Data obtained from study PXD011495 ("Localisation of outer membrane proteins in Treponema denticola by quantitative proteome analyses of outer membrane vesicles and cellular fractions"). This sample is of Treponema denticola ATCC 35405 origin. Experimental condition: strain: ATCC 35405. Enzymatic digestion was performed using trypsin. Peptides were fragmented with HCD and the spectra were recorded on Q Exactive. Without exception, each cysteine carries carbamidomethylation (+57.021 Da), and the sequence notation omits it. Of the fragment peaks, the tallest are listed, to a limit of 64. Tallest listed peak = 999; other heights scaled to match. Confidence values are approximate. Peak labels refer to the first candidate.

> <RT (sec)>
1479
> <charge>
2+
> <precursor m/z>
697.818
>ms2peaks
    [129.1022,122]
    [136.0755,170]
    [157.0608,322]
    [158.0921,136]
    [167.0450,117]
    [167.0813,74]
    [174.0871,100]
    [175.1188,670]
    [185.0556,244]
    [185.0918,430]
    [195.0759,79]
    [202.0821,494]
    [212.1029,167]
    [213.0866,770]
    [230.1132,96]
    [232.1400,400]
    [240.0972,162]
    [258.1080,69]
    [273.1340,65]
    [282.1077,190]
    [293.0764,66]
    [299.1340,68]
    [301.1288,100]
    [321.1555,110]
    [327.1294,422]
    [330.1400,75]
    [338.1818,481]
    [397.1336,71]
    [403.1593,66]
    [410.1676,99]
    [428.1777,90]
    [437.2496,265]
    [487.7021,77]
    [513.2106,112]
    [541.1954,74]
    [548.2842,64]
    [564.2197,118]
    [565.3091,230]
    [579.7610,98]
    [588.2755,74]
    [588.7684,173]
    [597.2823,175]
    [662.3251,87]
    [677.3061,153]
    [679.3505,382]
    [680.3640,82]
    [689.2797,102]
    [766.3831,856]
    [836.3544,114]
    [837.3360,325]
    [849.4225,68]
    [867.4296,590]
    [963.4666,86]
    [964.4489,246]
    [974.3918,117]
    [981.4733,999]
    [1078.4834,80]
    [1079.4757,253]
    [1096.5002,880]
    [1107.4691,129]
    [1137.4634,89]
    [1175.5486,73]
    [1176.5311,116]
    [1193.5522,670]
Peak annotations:
136.0755	immonium Y
158.0921	y1-NH3
174.0871	a2
175.1188	y1
185.0556	b2-NH3
185.0918	int(PD-CO)
202.0821	b2
212.1029	int(NP)
213.0866	int(PD)
282.1077	b3-NH3
299.1340	b3
321.1555	y2-NH3
327.1294	int(NPD)
330.1400	int(SNQ)
338.1818	y2
397.1336	b4-NH3
428.1777	int(PDNT)
437.2496	y3
548.2842	y4-NH3
565.3091	y4
588.2755	y10-H2O++
588.7684	y10-NH3++
597.2823	y10++
662.3251	y5-NH3
679.3505	y5
766.3831	y6
849.4225	y7-H2O
867.4296	y7
963.4666	y8-H2O
964.4489	y8-NH3
981.4733	y8
1078.4834	y9-H2O
1079.4757	y9-NH3
1096.5002	y9
1175.5486	y10-H2O
1176.5311	y10-NH3
1193.5522	y10
Proposed peptide: SNPDNTSNQVYR
How sure: 0.99
Formula: C56H87N19O23; Calculated monoisotopic mass: 1393.6222 Da; Matched intensity: 76%; Bonds covered: 10 of 11; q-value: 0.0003; Measured neutral mass: 1393.621 Da; Order taken from the database: S1-N2